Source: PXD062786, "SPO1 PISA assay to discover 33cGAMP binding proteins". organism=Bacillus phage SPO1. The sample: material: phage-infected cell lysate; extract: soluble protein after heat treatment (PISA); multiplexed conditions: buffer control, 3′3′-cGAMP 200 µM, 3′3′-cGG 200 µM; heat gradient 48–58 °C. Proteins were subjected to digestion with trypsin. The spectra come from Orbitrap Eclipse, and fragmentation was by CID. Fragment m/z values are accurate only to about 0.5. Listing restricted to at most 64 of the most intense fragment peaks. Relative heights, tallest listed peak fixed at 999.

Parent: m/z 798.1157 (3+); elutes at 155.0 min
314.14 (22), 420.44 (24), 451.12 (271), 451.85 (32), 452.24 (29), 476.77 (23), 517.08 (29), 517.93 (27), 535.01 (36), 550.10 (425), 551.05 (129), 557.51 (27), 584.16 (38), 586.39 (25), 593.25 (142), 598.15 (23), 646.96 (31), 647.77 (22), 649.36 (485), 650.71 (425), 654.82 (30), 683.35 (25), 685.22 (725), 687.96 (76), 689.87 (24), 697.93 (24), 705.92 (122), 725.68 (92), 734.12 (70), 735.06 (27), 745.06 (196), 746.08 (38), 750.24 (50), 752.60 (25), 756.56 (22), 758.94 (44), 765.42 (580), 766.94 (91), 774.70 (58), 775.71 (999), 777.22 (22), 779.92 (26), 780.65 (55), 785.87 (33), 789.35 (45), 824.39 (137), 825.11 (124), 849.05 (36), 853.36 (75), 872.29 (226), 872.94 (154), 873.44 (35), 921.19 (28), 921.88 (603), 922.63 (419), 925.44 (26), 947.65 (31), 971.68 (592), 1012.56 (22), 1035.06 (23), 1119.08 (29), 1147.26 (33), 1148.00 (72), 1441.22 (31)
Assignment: [TMTpro]-GQHIVLDVEDGEFVVK[TMTpro]
Match confidence: 0.99
Modifications: a TMTpro tag on the N-terminus and a TMTpro tag on K16
Chemical formula: C96[13C]14H176N22[15N]4O32
Mass error: -1.8 ppm
Matched intensity: 36%
Bonds covered: 8 of 15
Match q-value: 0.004
Neutral mass: 2391.325 Da
Residues the ladder does not order: G1-H3, I4-V5, D7-D10, E12-F13
Marked peaks: y1 (451.12); y2 (550.10); y3 (649.36); y5 (925.44); y11(2+) (777.22); b3(2+) (314.14); b6(2+) (476.77); b10(2+) (705.92); b13(2+) (872.29); b14(2+) (921.88); b15(2+) (971.68); b11-17(2+) or b11-18(2+) (725.68); y2 isotope (551.05)